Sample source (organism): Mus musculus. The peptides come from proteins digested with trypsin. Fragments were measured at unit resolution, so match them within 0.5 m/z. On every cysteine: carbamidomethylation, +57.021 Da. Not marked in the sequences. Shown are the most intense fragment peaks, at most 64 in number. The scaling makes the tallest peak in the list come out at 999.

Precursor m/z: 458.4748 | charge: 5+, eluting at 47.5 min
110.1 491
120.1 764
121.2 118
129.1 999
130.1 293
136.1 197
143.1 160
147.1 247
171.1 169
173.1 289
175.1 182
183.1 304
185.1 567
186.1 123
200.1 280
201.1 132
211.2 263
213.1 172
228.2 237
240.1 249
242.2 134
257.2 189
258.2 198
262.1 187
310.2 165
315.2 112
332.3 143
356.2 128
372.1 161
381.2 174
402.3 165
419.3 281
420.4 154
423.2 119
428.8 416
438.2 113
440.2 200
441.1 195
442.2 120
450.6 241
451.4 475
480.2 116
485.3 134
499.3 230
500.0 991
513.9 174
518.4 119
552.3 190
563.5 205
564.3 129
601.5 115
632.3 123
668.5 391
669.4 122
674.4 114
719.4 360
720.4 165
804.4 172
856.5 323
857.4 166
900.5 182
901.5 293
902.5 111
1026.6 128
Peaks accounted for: y1 at 147.1, y3 at 332.3, y4 at 419.3, y5 at 518.4, y6 at 632.3, y7 at 719.4, y8 at 856.5, y8^2 at 428.8, y10 at 1026.6, y10^2 at 513.9, y11^2 at 563.5, y13^2 at 668.5, b2 at 213.1, y1-H2O at 129.1, y2-H2O at 257.2, y2-NH3 at 258.2, y3-NH3 at 315.2, a2 at 185.1, a3 at 242.2, Imm-H at 110.1, y7 iso1 at 720.4, y8 iso1 at 857.4
Candidate: VLGSINIKKPLVAVHSNVSGQK (very high, 99%)
Mods: none
Chemical formula: C102H178N30O29
Theoretical neutral mass: 2287.3376 Da
Mass error: +0.0 ppm
Share of listed intensity explained: 40%
Backbone bonds with an ion: 11 of 21
Neutral mass: 2287.338 Da
Residues the ladder does not order: V1-L2, G3-K9, P10-L11, A13-V14, G20-Q21